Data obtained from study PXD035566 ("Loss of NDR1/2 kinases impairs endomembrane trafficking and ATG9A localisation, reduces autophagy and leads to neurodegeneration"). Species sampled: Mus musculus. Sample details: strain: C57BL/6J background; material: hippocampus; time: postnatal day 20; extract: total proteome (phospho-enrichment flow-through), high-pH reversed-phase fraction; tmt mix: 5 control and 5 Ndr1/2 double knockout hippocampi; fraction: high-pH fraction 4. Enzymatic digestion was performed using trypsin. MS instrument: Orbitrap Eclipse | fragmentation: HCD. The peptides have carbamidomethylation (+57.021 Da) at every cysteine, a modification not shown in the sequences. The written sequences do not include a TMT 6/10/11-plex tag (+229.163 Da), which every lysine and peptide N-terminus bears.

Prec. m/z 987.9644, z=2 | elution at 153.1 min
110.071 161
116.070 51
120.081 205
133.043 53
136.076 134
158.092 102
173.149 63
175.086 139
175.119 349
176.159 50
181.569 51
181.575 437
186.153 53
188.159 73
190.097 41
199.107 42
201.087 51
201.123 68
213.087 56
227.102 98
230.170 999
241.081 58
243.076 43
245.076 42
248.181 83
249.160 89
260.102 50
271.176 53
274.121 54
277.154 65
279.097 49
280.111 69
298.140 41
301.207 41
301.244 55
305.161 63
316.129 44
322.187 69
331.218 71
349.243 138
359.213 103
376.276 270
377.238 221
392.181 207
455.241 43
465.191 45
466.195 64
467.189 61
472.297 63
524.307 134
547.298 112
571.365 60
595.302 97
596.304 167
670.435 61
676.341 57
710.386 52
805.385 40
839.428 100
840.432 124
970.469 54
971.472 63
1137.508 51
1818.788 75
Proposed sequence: FFWEMAEEEGW[Oxidation]IR
Match confidence: 75%
Explained peaks: 175.119 y1; 547.298 y4; 676.341 y5; 805.385 y6; 377.238 b1; 524.307 b2; 710.386 b3; 839.428 b4; 970.469 b5; 158.092 y1-NH3; 271.176 y2-NH3; 349.243 a1; 120.081 F immonium; 230.170 intact tag; 971.472 b5 iso1